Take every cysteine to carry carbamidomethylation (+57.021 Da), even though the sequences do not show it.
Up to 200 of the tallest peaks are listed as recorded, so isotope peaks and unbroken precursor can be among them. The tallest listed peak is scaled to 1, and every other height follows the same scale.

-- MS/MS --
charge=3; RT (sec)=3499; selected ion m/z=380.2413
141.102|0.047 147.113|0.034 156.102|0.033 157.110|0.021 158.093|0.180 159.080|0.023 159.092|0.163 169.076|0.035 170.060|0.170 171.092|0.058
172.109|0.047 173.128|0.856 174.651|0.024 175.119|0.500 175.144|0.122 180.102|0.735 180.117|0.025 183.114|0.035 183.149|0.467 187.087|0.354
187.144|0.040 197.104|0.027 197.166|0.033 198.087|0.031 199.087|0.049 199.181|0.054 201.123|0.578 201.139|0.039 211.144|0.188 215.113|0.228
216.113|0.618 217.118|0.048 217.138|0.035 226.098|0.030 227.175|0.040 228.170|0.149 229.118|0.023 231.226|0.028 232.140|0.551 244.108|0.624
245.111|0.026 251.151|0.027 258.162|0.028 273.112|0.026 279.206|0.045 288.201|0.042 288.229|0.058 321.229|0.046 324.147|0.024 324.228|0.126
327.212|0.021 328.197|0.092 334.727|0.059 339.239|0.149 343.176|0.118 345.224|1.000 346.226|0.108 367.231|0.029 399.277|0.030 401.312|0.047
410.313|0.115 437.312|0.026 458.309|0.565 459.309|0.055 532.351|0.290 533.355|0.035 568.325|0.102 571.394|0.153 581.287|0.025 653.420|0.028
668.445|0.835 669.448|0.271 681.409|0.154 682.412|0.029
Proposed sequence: GWVKPIIIGR
Reliability: very strong, 99%
Modifications: none; Theoretical neutral mass: 1137.7022 Da; Precursor mass error: -0.2 ppm; Matched intensity: 64%; Bond coverage: 8 of 9; Source protein: isocitrate dehydrogenase (NADP(+)) (IDH1, A0A9L0TM63); Protein positions: 350-359; Neutral mass: 1137.702 Da; Cleavage: one end was not made by the enzyme; Stretches of unproven order: G1-W2
Annotated peaks:
157.110,y1-H2O
158.093,y1-NH3
159.092,imm. W
175.119,y1
183.149,internal PI-CO
199.181,internal II-CO
211.144,internal PI
215.113,y2-NH3
216.113,a2
217.118,a2 iso1
226.098,b2-H2O
227.175,internal II
228.170,internal VK
232.140,y2
244.108,b2
245.111,b2 iso1
324.228,internal PII
327.212,y3-H2O
328.197,y3-NH3
334.727,y6 2+
339.239,internal KPI
343.176,b3
345.224,y3
346.226,y3 iso1
437.312,internal PIII
458.309,y4
459.309,y4 iso1
568.325,b5
571.394,y5
668.445,y6
669.448,y6 iso1
681.409,b6
682.412,b6 iso1

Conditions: The biological material was derived from Equus caballus. The study examines systemic proteome changes in early equine pregnancy by comparing blood plasma from pregnant and non-pregnant Thoroughbred mares at day 14 after ovulation. Plasma results were aligned with proteomes of uterine fluid (histotroph) and conceptus yolk sac fluid from 14-day pregnant mares. Protein digestion was performed with trypsin. Fragmentation by HCD.